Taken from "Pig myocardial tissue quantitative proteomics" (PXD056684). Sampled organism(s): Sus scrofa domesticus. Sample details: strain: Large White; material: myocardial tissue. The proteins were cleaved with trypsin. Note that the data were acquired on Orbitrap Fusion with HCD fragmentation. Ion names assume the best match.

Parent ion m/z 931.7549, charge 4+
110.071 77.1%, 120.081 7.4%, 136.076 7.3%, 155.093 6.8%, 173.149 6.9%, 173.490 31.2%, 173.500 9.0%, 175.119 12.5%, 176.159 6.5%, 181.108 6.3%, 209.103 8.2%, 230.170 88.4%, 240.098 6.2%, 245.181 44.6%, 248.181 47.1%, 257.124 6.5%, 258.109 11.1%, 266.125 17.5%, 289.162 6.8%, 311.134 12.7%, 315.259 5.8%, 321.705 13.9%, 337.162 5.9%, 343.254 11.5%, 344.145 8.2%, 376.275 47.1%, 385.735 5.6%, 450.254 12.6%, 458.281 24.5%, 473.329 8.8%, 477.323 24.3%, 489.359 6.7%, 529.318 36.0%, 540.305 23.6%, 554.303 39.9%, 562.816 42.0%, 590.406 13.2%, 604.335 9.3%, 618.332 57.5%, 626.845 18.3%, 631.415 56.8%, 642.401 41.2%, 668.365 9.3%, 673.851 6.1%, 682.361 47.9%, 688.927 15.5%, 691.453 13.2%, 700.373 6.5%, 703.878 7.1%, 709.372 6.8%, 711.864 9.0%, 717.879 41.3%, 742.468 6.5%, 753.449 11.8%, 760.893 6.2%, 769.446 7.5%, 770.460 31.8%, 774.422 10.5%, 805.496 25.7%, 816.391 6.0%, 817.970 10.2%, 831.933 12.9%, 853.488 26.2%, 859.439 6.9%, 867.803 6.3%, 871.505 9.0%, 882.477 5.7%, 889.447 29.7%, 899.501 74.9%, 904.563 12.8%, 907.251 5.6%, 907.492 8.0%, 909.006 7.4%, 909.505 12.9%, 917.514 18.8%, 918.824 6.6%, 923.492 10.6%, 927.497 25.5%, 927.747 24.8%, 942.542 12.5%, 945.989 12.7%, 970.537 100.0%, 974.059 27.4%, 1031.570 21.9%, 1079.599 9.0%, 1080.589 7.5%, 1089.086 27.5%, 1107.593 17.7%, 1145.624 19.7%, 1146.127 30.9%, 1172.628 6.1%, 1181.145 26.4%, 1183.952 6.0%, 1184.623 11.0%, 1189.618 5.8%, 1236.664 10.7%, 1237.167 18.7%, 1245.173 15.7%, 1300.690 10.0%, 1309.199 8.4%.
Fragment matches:
y1 +K(tmt): 376.275
y2 +T: 477.323
y3 +L: 590.406
y4 +T: 691.453
y5 +N: 805.496
y6 +V: 904.563
y7^2+ +K(tmt): 631.415
y8^2+ +D: 688.927
y9^2+ +E: 753.449
y10^2+ +E: 817.970
y11^2+ +A: 853.488
y12^2+ +Q: 917.514
y13^2+ +L: 974.059
y14^2+ +D: 1031.570
y15^2+ +D: 1089.086
y16^2+ +L: 1145.624
y17^2+ +A: 1181.145
y18^2+ +Q: 1245.173
y19^2+ +Q: 1309.199
y20^3+ +H: 918.824
b1 +(tmt)-K(succ): 458.281
b2 +A: 529.318
b3 +L: 642.401
b3^2+: 321.705
b4 +Q: 770.460
b4^2+: 385.735
b5 +E: 899.501
b5^2+: 450.254
b6 +A: 970.537
b7 +H: 1107.593
b7^2+: 554.303
b8^2+ +Q: 618.332
b9^2+ +Q: 682.361
b10^2+ +A: 717.879
b11^2+ +L: 774.422
b12^2+ +D: 831.933
b13^2+ +D: 889.447
b14^2+ +L: 945.989
y12-NH3^2+: 909.006
y17-NH3^2+: 1172.628
y18-NH3^2+: 1236.664
y19-NH3^2+: 1300.690
b5-NH3: 882.477
b9-NH3^2+: 673.851
b10-NH3^2+: 709.372
a4: 742.468
a5: 871.505
a6: 942.542
a7: 1079.599
precursor-NH3^4+: 927.497
int(AH-CO): 181.108
int(AH): 209.103
int(QE-H2O): 240.098
int(QQ): 257.124
int(QE): 258.109
int(HQ): 266.125
int(AHQ): 337.162
int(LDD): 344.145
imm H: 110.071
tag ion: 230.170
y12-NH3^2+ iso1: 909.505
precursor-NH3^4+ iso1: 927.747
y16^2+ iso1: 1146.127
y18-NH3^2+ iso1: 1237.167
Candidates:
1. (tmt)-K(succ)ALQEAHQQALDDLQAEEDK(tmt)VNTLTK(tmt), good, 90%
PTMs: a TMT 6/10/11-plex tag on the N-terminus, succinylation on K1, a TMT 6/10/11-plex tag on K20 and a TMT 6/10/11-plex tag on K26 | Chemical formula: C152[13C]12H270N39[15N]3O55 | Theoretical neutral mass: 3722.9935 Da | Mass error: -0.8 ppm | Matched intensity: 77% | Cleavages seen: 25 of 25 | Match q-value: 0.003